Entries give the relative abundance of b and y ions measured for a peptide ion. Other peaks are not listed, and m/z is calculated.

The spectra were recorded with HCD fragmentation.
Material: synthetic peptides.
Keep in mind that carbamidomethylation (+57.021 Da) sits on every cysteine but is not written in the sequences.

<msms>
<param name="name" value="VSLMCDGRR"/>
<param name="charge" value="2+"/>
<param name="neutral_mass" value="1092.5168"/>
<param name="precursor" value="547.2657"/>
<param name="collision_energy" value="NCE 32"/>
<mz>175.119 187.108 332.153 388.242 397.673 431.232 454.215 497.731 503.268 663.299 706.290 919.412</mz>
<relInt>100.0 30.0 10.0 50.0 15.0 7.0 50.0 87.0 6.0 5.0 8.0 19.0</relInt>
<ann>"y1" "b2" "y5²⁺" "y3" "y6²⁺" "b4" "y7²⁺" "y8²⁺" "y4" "y5" "b6" "b8"</ann>
</msms>

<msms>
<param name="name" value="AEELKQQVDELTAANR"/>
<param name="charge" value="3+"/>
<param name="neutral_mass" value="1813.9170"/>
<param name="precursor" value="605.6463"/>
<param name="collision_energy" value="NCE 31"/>
<mz>175.119 201.087 266.646 289.162 330.130 360.199 414.217 431.236 443.214 463.751 521.264 532.284 571.309 585.786 645.368 686.863 692.851 699.367 728.370 743.405 774.410 807.926 827.426 872.447 889.437 926.494 988.506 1041.521 1116.564 1170.564 1244.623</mz>
<relInt>7.0 41.0 4.0 6.0 17.0 23.0 7.0 43.0 6.0 1.0 7.0 100.0 4.0 4.0 31.0 10.0 2.0 8.0 6.0 5.0 23.0 10.0 20.0 4.0 48.0 7.0 7.0 7.0 4.0 9.0 4.0</relInt>
<ann>"y1" "b2" "y5²⁺" "y2" "b3" "y3" "b7²⁺" "y4" "b4" "b8²⁺" "b9²⁺" "y5" "b5" "b10²⁺" "y6" "y12²⁺" "b12²⁺" "b6" "b13²⁺" "y13²⁺" "y7" "y14²⁺" "b7" "y15²⁺" "y8" "b8" "y9" "b9" "y10" "b10" "y11"</ann>
</msms>

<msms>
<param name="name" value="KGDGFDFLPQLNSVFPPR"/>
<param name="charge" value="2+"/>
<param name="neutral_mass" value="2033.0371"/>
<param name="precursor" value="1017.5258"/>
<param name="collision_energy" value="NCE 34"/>
<mz>175.119 186.124 272.172 301.151 358.172 369.224 505.241 516.293 615.361 620.267 702.393 767.336 816.436 880.420 929.520 1057.579 1105.531 1154.632 1267.716 1414.784 1529.811</mz>
<relInt>8.0 2.0 2.0 8.0 2.0 22.0 10.0 8.0 2.0 17.0 4.0 8.0 6.0 21.0 4.0 4.0 1.0 100.0 13.0 8.0 3.0</relInt>
<ann>"y1" "b2" "y2" "b3" "b4" "y3" "b5" "y4" "y5" "b6" "y6" "b7" "y7" "b8" "y8" "y9" "b10" "y10" "y11" "y12" "y13"</ann>
</msms>

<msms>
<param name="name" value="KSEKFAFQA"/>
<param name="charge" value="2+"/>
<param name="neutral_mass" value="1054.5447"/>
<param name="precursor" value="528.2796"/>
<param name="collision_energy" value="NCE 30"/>
<mz>216.134 218.114 310.674 345.177 346.192 365.182 419.727 436.219 473.272 483.756 583.287 620.340 691.377 711.382 838.446 840.425 927.457 966.504</mz>
<relInt>14.8 85.2 1.9 27.8 5.6 25.9 51.9 5.6 33.3 79.6 11.1 25.9 51.9 20.4 98.1 31.5 100.0 5.6</relInt>
<ann>"b2" "y2" "b5²⁺" "b3" "b6²⁺" "y3" "b7²⁺" "y4" "b4" "b8²⁺" "y5" "b5" "b6" "y6" "b7" "y7" "y8" "b8"</ann>
</msms>

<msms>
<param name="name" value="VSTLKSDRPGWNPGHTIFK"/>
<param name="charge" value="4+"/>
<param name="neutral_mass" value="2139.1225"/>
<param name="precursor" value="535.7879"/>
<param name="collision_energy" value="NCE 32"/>
<mz>147.113 187.108 288.155 294.181 323.190 400.227 407.265 444.251 457.248 480.253 499.260 508.313 537.939 544.946 578.629 578.799 580.637 614.328 616.323 618.332 627.325 645.372 652.015 665.346 671.349 681.025 702.393 705.375 731.393 748.386 762.889 799.446 806.405 816.916 870.452 913.489 926.995</mz>
<relInt>44.1 29.8 6.0 61.9 25.0 42.9 16.7 6.0 3.6 4.8 9.5 39.3 19.1 17.9 29.8 7.1 45.2 6.0 8.3 27.4 11.9 31.0 41.7 11.9 89.3 100.0 21.4 9.5 4.8 38.1 6.0 36.9 83.4 9.5 63.1 7.1 8.3</relInt>
<ann>"y1" "b2" "b3" "y2" "y5²⁺" "y7²⁺" "y3" "b8²⁺" "y8²⁺" "b13³⁺" "b14³⁺" "y4" "y14³⁺" "b15³⁺" "b16³⁺" "y10²⁺" "y15³⁺" "b11²⁺" "b17³⁺" "y16³⁺" "y11²⁺" "y5" "y17³⁺" "b18³⁺" "b12²⁺" "y18³⁺" "y6" "y12²⁺" "b7" "b14²⁺" "y13²⁺" "y7" "y14²⁺" "b15²⁺" "y15²⁺" "y8" "y16²⁺"</ann>
</msms>